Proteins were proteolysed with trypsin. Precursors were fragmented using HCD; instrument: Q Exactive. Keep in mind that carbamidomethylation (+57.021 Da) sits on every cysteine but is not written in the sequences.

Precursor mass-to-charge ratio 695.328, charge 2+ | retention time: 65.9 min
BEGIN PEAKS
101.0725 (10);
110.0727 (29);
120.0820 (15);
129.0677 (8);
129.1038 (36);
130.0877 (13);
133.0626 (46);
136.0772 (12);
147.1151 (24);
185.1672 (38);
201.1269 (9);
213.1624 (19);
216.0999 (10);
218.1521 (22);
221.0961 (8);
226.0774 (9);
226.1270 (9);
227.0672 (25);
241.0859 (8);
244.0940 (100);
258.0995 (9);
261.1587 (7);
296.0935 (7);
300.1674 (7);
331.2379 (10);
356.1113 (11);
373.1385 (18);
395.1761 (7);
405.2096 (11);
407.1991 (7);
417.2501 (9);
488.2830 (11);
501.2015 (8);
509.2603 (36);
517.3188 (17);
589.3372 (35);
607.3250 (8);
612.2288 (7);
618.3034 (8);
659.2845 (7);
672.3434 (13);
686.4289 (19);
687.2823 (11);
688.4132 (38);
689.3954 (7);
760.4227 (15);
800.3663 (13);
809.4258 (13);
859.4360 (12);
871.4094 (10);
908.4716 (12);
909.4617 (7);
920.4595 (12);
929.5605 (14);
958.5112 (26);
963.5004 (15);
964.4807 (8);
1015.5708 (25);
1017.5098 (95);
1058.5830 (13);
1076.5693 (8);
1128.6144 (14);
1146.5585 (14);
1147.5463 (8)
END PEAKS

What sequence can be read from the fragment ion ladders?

Taking the precursor at m/z 695.328 with its charge of 2+, we get a neutral mass of 1388.641 Da.

y ions in order from the C-terminus, measured from water plus a proton (19.018):
y1 147.1151: +128.0973 = K
y2 218.1521: +71.0370 = A
y3 331.2379: +113.0858 = L/I
y4 517.3188: +186.0809 = W
y6 760.4227: +243.1039 = a gap that may be D + K, or D + Q, or E + N, or G + W (this step gives no order)
y7 920.4595: +160.0368 = C(+57.02)
y8 1017.5098: +97.0503 = P
y9 1146.5585: +129.0487 = E
MH+ - last y ion: 243.09 = a gap that may be D + Q, or E + N, or G + W (this step gives no order)

b ions in order from the N-terminus, measured from a proton (1.007):
b2 244.0940: +243.0867 = a gap that may be D + Q, or E + N, or G + W (this step gives no order)
b3 373.1385: +129.0445 = E

Together the steps give {243.0867}EPC{243.1039}WLAK, with each open stretch written as its mass. I and L are not distinguished.

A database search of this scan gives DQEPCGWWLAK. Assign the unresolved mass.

243.0867: DQ, 243.086 by calculation
243.1039: GW, 243.101 by calculation
The whole peptide comes to 1388.618 Da, against 1388.641 measured.

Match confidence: firm, 99%
Peak annotations: 147.1151 is y1; 218.1521 is y2; 331.2379 is y3; 517.3188 is y4; 760.4227 is y6; 920.4595 is y7; 1017.5098 is y8; 509.2603 is y8(2+); 1146.5585 is y9; 244.0940 is b2; 373.1385 is b3; 129.1038 is y1-H2O; 130.0877 is y1-NH3; 201.1269 is y2-NH3; 227.0672 is b2-NH3; 356.1113 is b3-NH3; 216.0999 is a2; 687.2823 is internal-PCGWW; 800.3663 is internal-PCGWWL; 101.0725 is immonium Q